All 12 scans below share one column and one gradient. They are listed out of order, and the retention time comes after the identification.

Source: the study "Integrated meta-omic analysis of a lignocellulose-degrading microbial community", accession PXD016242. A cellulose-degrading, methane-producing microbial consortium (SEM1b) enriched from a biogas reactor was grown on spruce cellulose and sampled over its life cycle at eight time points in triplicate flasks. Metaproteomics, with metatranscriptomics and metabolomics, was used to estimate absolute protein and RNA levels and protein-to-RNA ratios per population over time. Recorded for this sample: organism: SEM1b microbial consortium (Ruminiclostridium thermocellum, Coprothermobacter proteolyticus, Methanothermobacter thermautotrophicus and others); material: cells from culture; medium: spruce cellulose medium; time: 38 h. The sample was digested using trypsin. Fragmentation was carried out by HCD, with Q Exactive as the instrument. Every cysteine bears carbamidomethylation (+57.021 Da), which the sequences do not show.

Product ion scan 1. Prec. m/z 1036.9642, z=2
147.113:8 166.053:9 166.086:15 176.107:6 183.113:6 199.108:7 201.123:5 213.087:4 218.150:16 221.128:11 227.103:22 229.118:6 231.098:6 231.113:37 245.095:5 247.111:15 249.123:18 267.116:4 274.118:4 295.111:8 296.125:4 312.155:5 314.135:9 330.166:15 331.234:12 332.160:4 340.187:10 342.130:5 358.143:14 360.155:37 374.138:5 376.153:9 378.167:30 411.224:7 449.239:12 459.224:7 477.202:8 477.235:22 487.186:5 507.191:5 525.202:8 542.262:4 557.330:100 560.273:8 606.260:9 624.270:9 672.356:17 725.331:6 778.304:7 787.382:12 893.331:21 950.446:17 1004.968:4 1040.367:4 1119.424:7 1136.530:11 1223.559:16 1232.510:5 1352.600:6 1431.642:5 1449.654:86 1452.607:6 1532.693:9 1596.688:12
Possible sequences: {"FTEVM(ox)PESWYDDPEIAK": "near certain, 99%"}
Annotation: 147.113 [y1 +K]; 218.150 [y2 +A]; 331.234 [y3 +I]; 557.330 [y5 +PE]; 672.356 [y6 +D]; 787.382 [y7 +D]; 950.446 [y8 +Y]; 1136.530 [y9 +W]; 1223.559 [y10 +S]; 1352.600 [y11 +E]; 1449.654 [y12 +P]; 725.331 [y12^2+]; 1596.688 [y13 +M(ox)]; 249.123 [b2 +FT]; 378.167 [b3 +E]; 477.235 [b4 +V]; 624.270 [b5 +M(ox)]; 201.123 [y2-17]; 1431.642 [y12-18]; 1532.693 [y13-64]; 231.113 [b2-18]; 360.155 [b3-18]; 459.224 [b4-18]; 560.273 [b5-64]; 606.260 [b5-18]; 221.128 [a2]; 449.239 [a4]; 1004.968 [precursor-64^2+]; 199.108 [PE-28 internal]; 213.087 [DP internal]; 227.103 [PE internal]; 229.118 [EV internal]; 231.098 [TE internal]; 245.095 [M(ox)P internal]; 247.111 [VM(ox) internal]; 274.118 [SW internal]; 296.125 [PES-18 internal]; 312.155 [TEV-18 internal]; 314.135 [PES internal]; 330.166 [TEV internal]; 340.187 [PEI internal]; 342.130 [DPE internal]; 358.143 [EVM(ox)-18 internal]; 374.138 [M(ox)PE internal]; 376.153 [EVM(ox) internal]; 411.224 [PEIA internal]; 477.202 [TEVM(ox) internal]; 778.304 [PESWYD internal]
Retention time: 38.6 min

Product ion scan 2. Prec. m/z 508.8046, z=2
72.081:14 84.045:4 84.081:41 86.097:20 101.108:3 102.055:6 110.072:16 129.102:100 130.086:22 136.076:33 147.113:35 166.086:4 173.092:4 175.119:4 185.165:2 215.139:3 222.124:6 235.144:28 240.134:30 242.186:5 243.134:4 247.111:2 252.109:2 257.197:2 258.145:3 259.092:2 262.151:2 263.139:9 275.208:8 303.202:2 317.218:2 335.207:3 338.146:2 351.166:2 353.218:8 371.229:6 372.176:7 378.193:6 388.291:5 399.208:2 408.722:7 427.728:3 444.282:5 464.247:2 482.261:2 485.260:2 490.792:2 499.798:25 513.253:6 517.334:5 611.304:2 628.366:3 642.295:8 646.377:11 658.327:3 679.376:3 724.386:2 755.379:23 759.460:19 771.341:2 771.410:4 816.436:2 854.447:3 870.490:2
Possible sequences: {"EKIEELKK": "very likely, 90%"}
Annotation: 147.113 [y1 +K]; 275.208 [y2 +K]; 388.291 [y3 +L]; 517.334 [y4 +E]; 646.377 [y5 +E]; 759.460 [y6 +I]; 444.282 [y7^2+ +K]; 258.145 [b2 +EK]; 371.229 [b3 +I]; 870.490 [b7]; 129.102 [y1-18]; 130.086 [y1-17]; 257.197 [y2-18]; 628.366 [y5-18]; 240.134 [b2-18]; 353.218 [b3-18]; 482.261 [b4-18]; 611.304 [b5-18]; 724.386 [b6-18]; 102.055 [a1]; 499.798 [precursor-18^2+]; 372.176 [IEE internal]; 485.260 [IEEL internal]; 84.045 [E-18 immonium]; 84.081 [K-17 immonium]; 86.097 [L/I immonium]; 101.108 [K immonium]
Apparently also in the isolation window: YVLENHSR, charge 2, m/z 509.26; its peaks: 175.119 [y1]; 262.151 [y2]; 263.139 [b2]; 399.208 [y3]; 513.253 [y4]; 642.295 [y5]; 755.379 [y6]; 854.447 [y7]
Retention time: 12.6 min

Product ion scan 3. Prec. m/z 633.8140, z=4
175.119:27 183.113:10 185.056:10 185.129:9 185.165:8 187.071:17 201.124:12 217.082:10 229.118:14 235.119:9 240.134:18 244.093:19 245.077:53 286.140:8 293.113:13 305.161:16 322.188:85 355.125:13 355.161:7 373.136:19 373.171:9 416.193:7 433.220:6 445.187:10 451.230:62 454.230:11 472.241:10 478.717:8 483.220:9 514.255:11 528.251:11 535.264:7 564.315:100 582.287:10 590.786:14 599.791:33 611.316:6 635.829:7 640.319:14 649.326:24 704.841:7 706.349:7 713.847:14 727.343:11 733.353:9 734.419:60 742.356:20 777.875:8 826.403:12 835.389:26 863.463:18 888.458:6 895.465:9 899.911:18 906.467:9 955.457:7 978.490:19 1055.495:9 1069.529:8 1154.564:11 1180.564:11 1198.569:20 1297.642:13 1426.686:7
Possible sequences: {"EKDVPHSIYEVEGADEVAIEFR": "near certain, 99%"}
Annotation: 175.119 [y1 +R]; 322.188 [y2 +F]; 451.230 [y3 +E]; 564.315 [y4 +I]; 734.419 [y6 +VA]; 863.463 [y7 +E]; 978.490 [y8 +D]; 373.171 [b3 +EKD]; 472.241 [b4 +V]; 706.349 [b6 +PH]; 906.467 [b8 +SI]; 1069.529 [b9 +Y]; 1198.569 [b10 +E]; 599.791 [b10^2+]; 1297.642 [b11 +V]; 649.326 [b11^2+]; 433.220 [b11^3+]; 1426.686 [b12 +E]; 713.847 [b12^2+]; 742.356 [b13^2+ +G]; 777.875 [b14^2+ +A]; 835.389 [b15^2+ +D]; 899.911 [b16^2+ +E]; 305.161 [y2-17]; 240.134 [b2-18]; 355.161 [b3-18]; 454.230 [b4-18]; 888.458 [b8-18]; 1180.564 [b10-18]; 590.786 [b10-18^2+]; 640.319 [b11-18^2+]; 704.841 [b12-18^2+]; 733.353 [b13-18^2+]; 183.113 [SI-18 internal]; 185.129 [AI internal]; 187.071 [EG internal]; 201.124 [SI internal]; 217.082 [DE-28 internal]; 229.118 [EV internal]; 235.119 [PH internal]; 244.093 [GAD internal]; 245.077 [DE internal]; 286.140 [VEG internal]; 293.113 [YE internal]; 373.136 [EGAD internal]; 727.343 [PHSIYE internal]
Retention time: 35.4 min

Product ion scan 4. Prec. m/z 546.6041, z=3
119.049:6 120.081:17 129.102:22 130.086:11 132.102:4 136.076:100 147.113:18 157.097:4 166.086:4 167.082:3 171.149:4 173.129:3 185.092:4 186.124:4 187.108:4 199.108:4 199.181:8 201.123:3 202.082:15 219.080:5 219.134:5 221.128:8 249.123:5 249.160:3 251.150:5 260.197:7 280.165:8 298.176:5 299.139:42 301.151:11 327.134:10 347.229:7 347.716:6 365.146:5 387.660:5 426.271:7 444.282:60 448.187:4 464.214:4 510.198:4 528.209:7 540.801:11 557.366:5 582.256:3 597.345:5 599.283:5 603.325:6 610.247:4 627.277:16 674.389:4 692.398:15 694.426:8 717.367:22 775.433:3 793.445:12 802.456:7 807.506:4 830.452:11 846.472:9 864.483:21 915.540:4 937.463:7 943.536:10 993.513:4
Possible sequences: {"YYSNVM(ox)ATFTPSLK": "near certain, 99%"}
Annotation: 147.113 [y1 +K]; 260.197 [y2 +L]; 347.229 [y3 +S]; 444.282 [y4 +P]; 692.398 [y6 +FT]; 793.445 [y7 +T]; 864.483 [y8 +A]; 327.134 [b2 +YY]; 528.209 [b4 +SN]; 627.277 [b5 +V]; 129.102 [y1-18]; 130.086 [y1-17]; 426.271 [y4-18]; 674.389 [y6-18]; 775.433 [y7-18]; 846.472 [y8-18]; 993.513 [y9-18]; 510.198 [b4-18]; 610.247 [b5-17]; 299.139 [a2]; 599.283 [a5]; 157.097 [PS-28 internal]; 167.082 [PS-18 internal]; 173.129 [SL-28 internal]; 185.092 [PS internal]; 199.108 [TP internal]; 201.123 [SL internal]; 202.082 [SN internal]; 219.080 [M(ox)A internal]; 221.128 [TF-28 internal]; 249.123 [TF internal]; 280.165 [PSL-18 internal]; 298.176 [PSL internal]; 301.151 [SNV internal]; 365.146 [YSN internal]; 448.187 [SNVM(ox) internal]; 464.214 [YSNV internal]; 120.081 [F immonium]; 136.076 [Y immonium]
Retention time: 30.6 min

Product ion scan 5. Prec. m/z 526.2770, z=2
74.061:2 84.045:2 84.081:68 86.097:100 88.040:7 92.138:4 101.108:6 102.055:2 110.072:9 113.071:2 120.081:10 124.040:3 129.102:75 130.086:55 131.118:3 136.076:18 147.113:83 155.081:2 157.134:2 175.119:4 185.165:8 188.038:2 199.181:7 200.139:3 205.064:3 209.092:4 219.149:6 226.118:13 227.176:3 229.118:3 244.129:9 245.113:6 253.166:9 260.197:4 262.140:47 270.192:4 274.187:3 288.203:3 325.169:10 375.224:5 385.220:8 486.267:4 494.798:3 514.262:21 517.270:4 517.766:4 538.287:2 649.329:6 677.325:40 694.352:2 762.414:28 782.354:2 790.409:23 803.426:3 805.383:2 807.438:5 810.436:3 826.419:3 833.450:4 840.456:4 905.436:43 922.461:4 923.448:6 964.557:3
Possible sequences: {"IRDEYLDK": "near certain, 99%"}
Annotation: 147.113 [y1 +K]; 262.140 [y2 +D]; 375.224 [y3 +L]; 538.287 [y4 +Y]; 782.354 [y6 +DE]; 270.192 [b2 +IR]; 385.220 [b3 +D]; 514.262 [b4 +E]; 677.325 [b5 +Y]; 790.409 [b6 +L]; 905.436 [b7 +D]; 129.102 [y1-18]; 130.086 [y1-17]; 244.129 [y2-18]; 245.113 [y2-17]; 253.166 [b2-17]; 486.267 [a4]; 649.329 [a5]; 762.414 [a6]; 517.270 [precursor-18^2+]; 517.766 [precursor-17^2+]; 229.118 [LD internal]; 84.045 [E-18 immonium]; 84.081 [K-17 immonium]; 86.097 [L/I immonium]; 88.040 [D immonium]; 101.108 [K immonium]; 102.055 [E immonium]; 136.076 [Y immonium]
Retention time: 13.2 min

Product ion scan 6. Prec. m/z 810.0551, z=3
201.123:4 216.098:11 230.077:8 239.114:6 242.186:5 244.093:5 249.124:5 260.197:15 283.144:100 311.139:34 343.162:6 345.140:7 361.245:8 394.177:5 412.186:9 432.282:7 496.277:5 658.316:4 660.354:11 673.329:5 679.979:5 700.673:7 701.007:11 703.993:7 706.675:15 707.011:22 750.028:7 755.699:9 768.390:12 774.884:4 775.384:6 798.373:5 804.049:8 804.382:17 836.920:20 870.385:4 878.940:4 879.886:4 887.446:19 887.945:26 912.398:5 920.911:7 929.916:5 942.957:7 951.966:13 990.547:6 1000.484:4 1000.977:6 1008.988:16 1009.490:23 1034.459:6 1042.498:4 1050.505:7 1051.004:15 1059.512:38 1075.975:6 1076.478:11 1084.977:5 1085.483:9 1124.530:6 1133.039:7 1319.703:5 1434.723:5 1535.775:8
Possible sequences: {"YFTNETHTDLTDRLCEATLK": "near certain, 99%"}
Annotation: 260.197 [y2 +LK]; 361.245 [y3 +T]; 432.282 [y4 +A]; 990.547 [y8]; 1319.703 [y11 +LTD]; 660.354 [y11^2+]; 1434.723 [y12 +D]; 1535.775 [y13 +T]; 768.390 [y13^2+]; 836.920 [y14^2+ +H]; 887.446 [y15^2+ +T]; 951.966 [y16^2+ +E]; 1008.988 [y17^2+ +N]; 1059.512 [y18^2+ +T]; 706.675 [y18^3+]; 1133.039 [y19^2+ +F]; 755.699 [y19^3+]; 311.139 [b2 +YF]; 412.186 [b3 +T]; 1034.459 [b17^2+]; 1084.977 [b18^2+ +T]; 242.186 [y2-18]; 942.957 [y16-18^2+]; 1050.505 [y18-18^2+]; 1051.004 [y18-17^2+]; 1124.530 [y19-17^2+]; 394.177 [b3-18]; 1075.975 [b18-18^2+]; 1076.478 [b18-17^2+]; 283.144 [a2]; 804.049 [precursor-18^3+]; 804.382 [precursor-17^3+]; 216.098 [TN internal]; 239.114 [TH internal]; 244.093 [NE internal]; 249.124 [FT internal]; 345.140 [TNE internal]; 707.011 [y18^3+ isotope]; 887.945 [y15^2+ isotope]; 1009.490 [y17^2+ isotope]; 1085.483 [b18^2+ isotope]
Retention time: 27.5 min

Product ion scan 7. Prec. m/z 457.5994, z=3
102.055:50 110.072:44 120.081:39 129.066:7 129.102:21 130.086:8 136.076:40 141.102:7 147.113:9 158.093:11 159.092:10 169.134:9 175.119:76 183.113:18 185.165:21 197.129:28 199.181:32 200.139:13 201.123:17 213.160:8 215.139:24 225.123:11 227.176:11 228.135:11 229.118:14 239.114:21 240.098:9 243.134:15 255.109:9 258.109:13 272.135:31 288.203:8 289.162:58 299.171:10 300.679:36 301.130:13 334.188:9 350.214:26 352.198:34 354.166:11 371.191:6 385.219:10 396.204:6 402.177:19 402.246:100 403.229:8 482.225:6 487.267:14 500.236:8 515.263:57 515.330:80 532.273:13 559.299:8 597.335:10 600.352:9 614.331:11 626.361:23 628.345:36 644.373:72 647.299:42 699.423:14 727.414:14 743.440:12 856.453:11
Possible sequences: {"ITHYLVELLNR": "near certain, 99%"}
Annotation: 175.119 [y1 +R]; 289.162 [y2 +N]; 402.246 [y3 +L]; 515.330 [y4 +L]; 644.373 [y5 +E]; 743.440 [y6 +V]; 215.139 [b2 +IT]; 352.198 [b3 +H]; 515.263 [b4 +Y]; 628.345 [b5 +L]; 727.414 [b6 +V]; 856.453 [b7 +E]; 158.093 [y1-17]; 272.135 [y2-17]; 385.219 [y3-17]; 626.361 [y5-18]; 197.129 [b2-18]; 334.188 [b3-18]; 487.267 [a4]; 600.352 [a5]; 699.423 [a6]; 185.165 [LV-28 internal]; 199.181 [LL-28 internal]; 200.139 [LN-28 internal]; 201.123 [VE-28 internal]; 213.160 [LV internal]; 225.123 [EL-18 internal]; 227.176 [LL internal]; 228.135 [LN internal]; 229.118 [VE internal]; 239.114 [TH internal]; 243.134 [EL internal]; 301.130 [HY internal]; 402.177 [THY internal]; 102.055 [E immonium]; 110.072 [H immonium]; 136.076 [Y immonium]
Retention time: 32.4 min

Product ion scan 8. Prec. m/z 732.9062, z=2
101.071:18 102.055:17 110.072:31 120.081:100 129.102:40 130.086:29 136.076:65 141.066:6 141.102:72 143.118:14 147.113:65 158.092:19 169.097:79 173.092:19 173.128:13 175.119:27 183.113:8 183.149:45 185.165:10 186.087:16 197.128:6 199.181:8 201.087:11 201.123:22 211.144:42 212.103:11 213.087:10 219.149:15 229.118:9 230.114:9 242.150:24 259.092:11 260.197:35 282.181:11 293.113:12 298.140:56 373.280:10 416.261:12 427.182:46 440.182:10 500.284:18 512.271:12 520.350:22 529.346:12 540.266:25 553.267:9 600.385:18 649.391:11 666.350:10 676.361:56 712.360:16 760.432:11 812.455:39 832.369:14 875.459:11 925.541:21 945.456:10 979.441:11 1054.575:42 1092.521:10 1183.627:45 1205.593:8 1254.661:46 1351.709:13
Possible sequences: {"IPAEEIYEFLLK": "near certain, 99%"}
Annotation: 147.113 [y1 +K]; 260.197 [y2 +L]; 373.280 [y3 +L]; 520.350 [y4 +F]; 649.391 [y5 +E]; 812.455 [y6 +Y]; 925.541 [y7 +I]; 1054.575 [y8 +E]; 1183.627 [y9 +E]; 1254.661 [y10 +A]; 1351.709 [y11 +P]; 676.361 [y11^2+]; 211.144 [b2 +IP]; 282.181 [b3 +A]; 540.266 [b5 +EE]; 945.456 [b8 +IYE]; 1092.521 [b9 +F]; 129.102 [y1-18]; 130.086 [y1-17]; 183.149 [a2]; 512.271 [a5]; 141.102 [PA-28 internal]; 169.097 [PA internal]; 173.092 [AE-28 internal]; 201.087 [AE internal]; 259.092 [EE internal]; 293.113 [YE internal]; 298.140 [PAE internal]; 427.182 [PAEE internal]; 440.182 [YEF internal]; 553.267 [IYEF internal]; 102.055 [E immonium]; 120.081 [F immonium]; 136.076 [Y immonium]
Retention time: 56.4 min

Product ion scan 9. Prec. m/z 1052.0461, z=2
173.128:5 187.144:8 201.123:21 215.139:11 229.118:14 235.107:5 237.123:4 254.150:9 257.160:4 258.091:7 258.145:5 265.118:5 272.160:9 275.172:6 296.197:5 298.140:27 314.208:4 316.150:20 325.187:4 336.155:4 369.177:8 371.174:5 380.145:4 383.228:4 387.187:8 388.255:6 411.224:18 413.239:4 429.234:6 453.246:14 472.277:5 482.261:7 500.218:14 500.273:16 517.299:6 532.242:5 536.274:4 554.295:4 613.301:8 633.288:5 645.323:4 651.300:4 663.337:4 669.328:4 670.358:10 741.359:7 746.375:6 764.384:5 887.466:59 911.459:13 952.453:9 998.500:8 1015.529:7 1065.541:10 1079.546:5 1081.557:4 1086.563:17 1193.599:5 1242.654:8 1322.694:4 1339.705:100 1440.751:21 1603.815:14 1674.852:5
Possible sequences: {"DLSLAYTPGVAQPCIEIQK": "near certain, 99%"}
Annotation: 275.172 [y2 +QK]; 388.255 [y3 +I]; 517.299 [y4 +E]; 887.466 [y7 +PCI]; 1015.529 [y8 +Q]; 1086.563 [y9 +A]; 1242.654 [y11 +GV]; 1339.705 [y12 +P]; 670.358 [y12^2+]; 1440.751 [y13 +T]; 1603.815 [y14 +Y]; 1674.852 [y15 +A]; 229.118 [b2 +DL]; 316.150 [b3 +S]; 429.234 [b4 +L]; 500.273 [b5 +A]; 663.337 [b6 +Y]; 764.384 [b7 +T]; 257.160 [y2-18]; 258.145 [y2-17]; 998.500 [y8-17]; 298.140 [b3-18]; 411.224 [b4-18]; 482.261 [b5-18]; 645.323 [b6-18]; 746.375 [b7-18]; 201.123 [a2]; 472.277 [a5]; 235.107 [AY internal]; 237.123 [YT-28 internal]; 254.150 [PGV internal]; 258.091 [PC internal]; 265.118 [YT internal]; 272.160 [SLA internal]; 296.197 [LSL-18 internal]; 314.208 [LSL internal]; 325.187 [PGVA internal]; 336.155 [AYT internal]; 371.174 [PCI internal]; 453.246 [PGVAQ internal]; 500.218 [PCIE internal]; 613.301 [PCIEI internal]; 741.359 [PCIEIQ internal]
Retention time: 46.6 min

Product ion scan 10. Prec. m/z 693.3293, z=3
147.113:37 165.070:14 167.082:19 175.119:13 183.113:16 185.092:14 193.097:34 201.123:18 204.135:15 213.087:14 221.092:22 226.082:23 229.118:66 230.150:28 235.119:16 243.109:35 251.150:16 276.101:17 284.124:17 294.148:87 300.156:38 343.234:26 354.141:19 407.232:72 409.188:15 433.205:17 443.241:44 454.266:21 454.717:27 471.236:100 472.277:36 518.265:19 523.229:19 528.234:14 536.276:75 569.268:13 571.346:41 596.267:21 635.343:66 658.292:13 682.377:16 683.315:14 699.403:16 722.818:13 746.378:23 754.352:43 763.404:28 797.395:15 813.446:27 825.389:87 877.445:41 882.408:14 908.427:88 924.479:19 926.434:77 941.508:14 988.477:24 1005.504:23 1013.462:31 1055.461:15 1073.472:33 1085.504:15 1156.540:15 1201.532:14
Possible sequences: {"GYIHPDAATM(ox)QNQVELM(ox)K": "near certain, 99%"}
Annotation: 147.113 [y1 +K]; 294.148 [y2 +M(ox)]; 407.232 [y3 +L]; 536.276 [y4 +E]; 635.343 [y5 +V]; 763.404 [y6 +Q]; 877.445 [y7 +N]; 1005.504 [y8 +Q]; 221.092 [b2 +GY]; 471.236 [b4 +IH]; 683.315 [b6 +PD]; 754.352 [b7 +A]; 825.389 [b8 +A]; 926.434 [b9 +T]; 1073.472 [b10 +M(ox)]; 1201.532 [b11 +Q]; 658.292 [b12^2+ +N]; 230.150 [y2-64]; 343.234 [y3-64]; 472.277 [y4-64]; 518.265 [y4-18]; 571.346 [y5-64]; 699.403 [y6-64]; 746.378 [y6-17]; 813.446 [y7-64]; 941.508 [y8-64]; 988.477 [y8-17]; 908.427 [b9-18]; 454.717 [b9-18^2+]; 1055.461 [b10-18]; 528.234 [b10-18^2+]; 193.097 [a2]; 443.241 [a4]; 797.395 [a8]; 185.092 [PD-28 internal]; 201.123 [VE-28 internal]; 213.087 [PD internal]; 229.118 [VE internal]; 235.119 [HP internal]; 243.109 [QN internal]; 251.150 [IH internal]; 276.101 [M(ox)Q internal]; 284.124 [PDA internal]
Retention time: 17.9 min

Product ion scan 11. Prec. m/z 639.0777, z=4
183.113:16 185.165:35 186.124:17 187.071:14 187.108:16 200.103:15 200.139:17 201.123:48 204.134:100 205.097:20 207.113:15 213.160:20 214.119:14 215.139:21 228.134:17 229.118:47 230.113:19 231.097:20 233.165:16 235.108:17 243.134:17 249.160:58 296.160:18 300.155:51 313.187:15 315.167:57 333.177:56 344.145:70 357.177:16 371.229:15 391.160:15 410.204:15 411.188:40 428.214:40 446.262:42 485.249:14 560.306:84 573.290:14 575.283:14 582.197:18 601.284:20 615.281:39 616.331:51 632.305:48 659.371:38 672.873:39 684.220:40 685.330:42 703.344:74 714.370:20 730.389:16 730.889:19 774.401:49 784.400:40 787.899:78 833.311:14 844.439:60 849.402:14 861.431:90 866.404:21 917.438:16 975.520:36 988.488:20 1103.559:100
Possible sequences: {"QALDFGAYIDDLKEISDVNLEGK": "near certain, 99%"}
Annotation: 204.134 [y2 +GK]; 333.177 [y3 +E]; 446.262 [y4 +L]; 560.306 [y5 +N]; 659.371 [y6 +V]; 774.401 [y7 +D]; 861.431 [y8 +S]; 1103.559 [y10 +EI]; 616.331 [y11^2+ +K]; 672.873 [y12^2+ +L]; 730.389 [y13^2+ +D]; 787.899 [y14^2+ +D]; 844.439 [y15^2+ +I]; 200.103 [b2 +QA]; 313.187 [b3 +L]; 428.214 [b4 +D]; 575.283 [b5 +F]; 632.305 [b6 +G]; 703.344 [b7 +A]; 866.404 [b8 +Y]; 186.124 [y2-18]; 187.108 [y2-17]; 315.167 [y3-18]; 296.160 [b3-17]; 410.204 [b4-18]; 411.188 [b4-17]; 615.281 [b6-17]; 685.330 [b7-18]; 988.488 [b18-18^2+]; 183.113 [IS-18 internal]; 187.071 [EG internal]; 200.139 [NL-28 internal]; 201.123 [IS internal]; 205.097 [FG internal]; 207.113 [AY-28 internal]; 214.119 [VN internal]; 215.139 [EI-28 internal]; 228.134 [NL internal]; 229.118 [LD internal]; 235.108 [AY internal]; 243.134 [EI internal]; 300.155 [ALD internal]; 344.145 [IDD internal]; 357.177 [NLE internal]; 371.229 [LKE internal]; 391.160 [DFGA internal]; 730.889 [y13^2+ isotope]
Retention time: 59.9 min

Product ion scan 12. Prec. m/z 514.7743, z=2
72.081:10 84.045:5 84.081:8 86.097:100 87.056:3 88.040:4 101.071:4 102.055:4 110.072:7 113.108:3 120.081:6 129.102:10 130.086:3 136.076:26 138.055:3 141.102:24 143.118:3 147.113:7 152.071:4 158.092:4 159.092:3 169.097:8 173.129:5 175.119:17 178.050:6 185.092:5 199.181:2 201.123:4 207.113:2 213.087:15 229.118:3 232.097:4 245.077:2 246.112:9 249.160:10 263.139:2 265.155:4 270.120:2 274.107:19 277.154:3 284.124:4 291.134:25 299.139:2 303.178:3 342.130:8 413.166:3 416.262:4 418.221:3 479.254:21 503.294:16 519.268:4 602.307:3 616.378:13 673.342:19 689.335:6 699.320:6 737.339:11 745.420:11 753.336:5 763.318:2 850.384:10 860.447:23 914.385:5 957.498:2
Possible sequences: {"APDELSLQR": "near certain, 99%"}
Annotation: 175.119 [y1 +R]; 303.178 [y2 +Q]; 416.262 [y3 +L]; 503.294 [y4 +S]; 616.378 [y5 +L]; 745.420 [y6 +E]; 860.447 [y7 +D]; 957.498 [y8 +P]; 479.254 [y8^2+]; 169.097 [b2 +AP]; 284.124 [b3 +D]; 413.166 [b4 +E]; 158.092 [y1-17]; 141.102 [a2]; 173.129 [LS-28 internal]; 185.092 [PD-28 internal]; 201.123 [LS internal]; 213.087 [PD internal]; 245.077 [DE internal]; 342.130 [PDE internal]; 84.045 [E-18 immonium]; 86.097 [L/I immonium]; 88.040 [D immonium]; 101.071 [Q immonium]; 102.055 [E immonium]
Retention time: 18.3 min